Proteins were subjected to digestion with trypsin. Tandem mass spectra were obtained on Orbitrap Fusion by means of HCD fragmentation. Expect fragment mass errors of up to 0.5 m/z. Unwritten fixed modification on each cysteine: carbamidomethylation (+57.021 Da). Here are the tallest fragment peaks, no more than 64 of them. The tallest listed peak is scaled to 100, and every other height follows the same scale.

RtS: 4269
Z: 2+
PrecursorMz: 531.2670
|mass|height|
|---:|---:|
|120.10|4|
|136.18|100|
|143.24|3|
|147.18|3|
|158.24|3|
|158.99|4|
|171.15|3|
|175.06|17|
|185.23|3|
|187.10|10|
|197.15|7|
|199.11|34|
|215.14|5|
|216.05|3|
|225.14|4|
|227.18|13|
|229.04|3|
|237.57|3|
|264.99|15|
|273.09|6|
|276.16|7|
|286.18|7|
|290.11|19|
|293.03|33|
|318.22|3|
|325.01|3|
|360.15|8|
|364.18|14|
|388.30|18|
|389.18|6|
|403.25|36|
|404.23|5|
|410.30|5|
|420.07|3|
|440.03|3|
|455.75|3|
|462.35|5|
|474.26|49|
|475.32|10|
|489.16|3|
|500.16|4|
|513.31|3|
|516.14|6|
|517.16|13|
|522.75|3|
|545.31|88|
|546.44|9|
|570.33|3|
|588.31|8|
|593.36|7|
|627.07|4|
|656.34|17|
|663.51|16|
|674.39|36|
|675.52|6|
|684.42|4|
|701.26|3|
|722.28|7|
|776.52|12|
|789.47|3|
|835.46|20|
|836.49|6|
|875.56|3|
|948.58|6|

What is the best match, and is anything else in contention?
- (-17.03)-QLYEAALDR	99%

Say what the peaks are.
175.06 = y1; 290.11 = y2; 403.25 = y3; 474.26 = y4; 545.31 = y5; 674.39 = y6; 225.14 = b2; 388.30 = b3; 517.16 = b4; 588.31 = b5; 656.34 = y6-H2O; 500.16 = b4-NH3; 570.33 = b5-H2O; 197.15 = a2; 360.15 = a3; 136.18 = imm Y; 389.18 = b3 M+1; 404.23 = y3 M+1; 475.32 = y4 M+1; 546.44 = y5 M+1; 675.52 = y6 M+1

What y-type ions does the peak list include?
y1, y2, y3, y4, y5 and y6.

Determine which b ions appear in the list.
b2, b3, b4 and b5.